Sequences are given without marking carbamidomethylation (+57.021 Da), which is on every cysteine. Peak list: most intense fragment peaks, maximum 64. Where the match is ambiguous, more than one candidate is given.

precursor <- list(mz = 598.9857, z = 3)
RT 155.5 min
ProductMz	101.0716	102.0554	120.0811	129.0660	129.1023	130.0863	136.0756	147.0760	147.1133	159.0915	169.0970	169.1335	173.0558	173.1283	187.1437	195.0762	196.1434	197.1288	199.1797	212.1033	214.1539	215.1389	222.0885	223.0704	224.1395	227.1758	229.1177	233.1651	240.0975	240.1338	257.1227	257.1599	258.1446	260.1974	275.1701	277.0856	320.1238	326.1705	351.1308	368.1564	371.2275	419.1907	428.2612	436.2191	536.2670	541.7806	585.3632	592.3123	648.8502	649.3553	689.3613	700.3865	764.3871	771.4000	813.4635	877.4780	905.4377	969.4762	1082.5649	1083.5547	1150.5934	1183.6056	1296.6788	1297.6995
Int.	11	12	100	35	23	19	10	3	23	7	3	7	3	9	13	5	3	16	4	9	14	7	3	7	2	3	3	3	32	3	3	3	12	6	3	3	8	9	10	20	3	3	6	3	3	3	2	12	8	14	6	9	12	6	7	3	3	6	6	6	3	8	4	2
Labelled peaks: {"147.1133": "y1", "969.4762": "y7", "1082.5649": "y8", "541.7806": "y8²⁺", "1183.6056": "y9", "592.3123": "y9²⁺", "1296.6788": "y10", "648.8502": "y10²⁺", "129.1023": "y1-H2O", "130.0863": "y1-NH3", "258.1446": "y2-H2O", "240.0975": "b2-H2O", "368.1564": "b3-H2O", "102.0554": "a1", "187.1437": "int LT-CO", "197.1288": "int LT-H2O", "199.1797": "int IL-CO", "215.1389": "int LT", "227.1758": "int IL", "257.1227": "int QQ", "101.0716": "imm(Q)", "120.0811": "imm(F)"}
Putative IDs: {"EQQILTLFRENFEK": "90%"}
Molecular formula: C81H127N21O25
Calculated mass: 1793.9312 Da
Mass error: +2.3 ppm
Species: Homo sapiens

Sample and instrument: The material is from Homo sapiens. Cultured ZR-75-1 cells fractionated into cytoplasmic fraction, proteins digested with trypsin, label-free LC-MS/MS on a Q Exactive; duplicate injections per sample. Recorded for this sample: strain: ZR-75-1; material: cultured breast cancer cells; health: breast carcinoma cell line; method: label-free LC-MS/MS, Q Exactive. The peptides result from digestion with trypsin. MS2 fragmentation method: HCD.